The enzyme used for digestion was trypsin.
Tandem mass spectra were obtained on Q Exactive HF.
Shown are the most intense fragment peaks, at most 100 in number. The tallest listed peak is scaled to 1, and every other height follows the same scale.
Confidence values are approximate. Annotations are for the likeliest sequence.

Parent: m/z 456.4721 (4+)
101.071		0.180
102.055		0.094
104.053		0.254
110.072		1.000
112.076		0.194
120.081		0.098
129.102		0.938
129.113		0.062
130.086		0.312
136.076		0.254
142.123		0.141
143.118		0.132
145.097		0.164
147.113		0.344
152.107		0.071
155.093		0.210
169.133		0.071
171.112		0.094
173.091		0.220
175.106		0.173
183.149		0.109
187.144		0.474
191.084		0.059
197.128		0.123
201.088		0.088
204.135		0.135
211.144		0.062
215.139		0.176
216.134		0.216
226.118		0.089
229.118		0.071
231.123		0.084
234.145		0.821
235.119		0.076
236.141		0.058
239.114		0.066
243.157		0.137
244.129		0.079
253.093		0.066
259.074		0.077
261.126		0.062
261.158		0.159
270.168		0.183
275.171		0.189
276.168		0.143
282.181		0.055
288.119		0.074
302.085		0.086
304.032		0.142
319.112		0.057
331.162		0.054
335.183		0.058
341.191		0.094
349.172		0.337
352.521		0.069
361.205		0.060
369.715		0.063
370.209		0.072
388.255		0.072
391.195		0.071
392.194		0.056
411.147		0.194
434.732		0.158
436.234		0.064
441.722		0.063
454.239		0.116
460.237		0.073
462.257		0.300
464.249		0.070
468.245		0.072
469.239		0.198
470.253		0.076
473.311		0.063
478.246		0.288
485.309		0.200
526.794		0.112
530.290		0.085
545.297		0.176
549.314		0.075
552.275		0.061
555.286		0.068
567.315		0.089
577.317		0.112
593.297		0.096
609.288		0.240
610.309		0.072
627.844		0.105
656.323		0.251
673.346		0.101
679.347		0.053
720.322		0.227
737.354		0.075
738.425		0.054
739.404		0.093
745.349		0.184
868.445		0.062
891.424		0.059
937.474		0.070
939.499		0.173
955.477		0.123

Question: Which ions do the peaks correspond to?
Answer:
| m/z | ion |
|---|---|
| 147.11 | y1+ |
| 234.15 | y2+ |
| 349.17 | y3+ |
| 462.26 | y4+ |
| 609.29 | y5+ |
| 737.35 | y6+ |
| 216.13 | b2+ |
| 454.24 | b4+ |
| 567.32 | b5+ |
| 739.40 | b7+ |
| 370.21 | b7++ |
| 868.45 | b8+ |
| 434.73 | b8++ |
| 955.48 | b9+ |
| 478.25 | b9++ |
| 129.10 | y1-H2O+ |
| 130.09 | y1-NH3+ |
| 331.16 | y3-H2O+ |
| 673.35 | y6-CH4SO+ |
| 720.32 | y6-NH3+ |
| 891.42 | y8-CH4SO+ |
| 335.18 | b3-H2O+ |
| 436.23 | b4-H2O+ |
| 549.31 | b5-H2O+ |
| 361.21 | b7-H2O++ |
| 937.47 | b9-H2O+ |
| 469.24 | b9-H2O++ |
| 288.12 | AES internal |
| 101.07 | Q immonium |
| 102.06 | E immonium |
| 104.05 | M immonium |
| 110.07 | H immonium |

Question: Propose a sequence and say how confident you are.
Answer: SKHTITAESMQM[+15.9949]LDSK [95%]; or SKHTITAESM[+15.9949]QMLDSK [5%]
Positional isomers that this scan does not fully resolve.

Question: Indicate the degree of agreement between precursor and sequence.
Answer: We calculate m/z 456.4723, so the error is -0.4 ppm.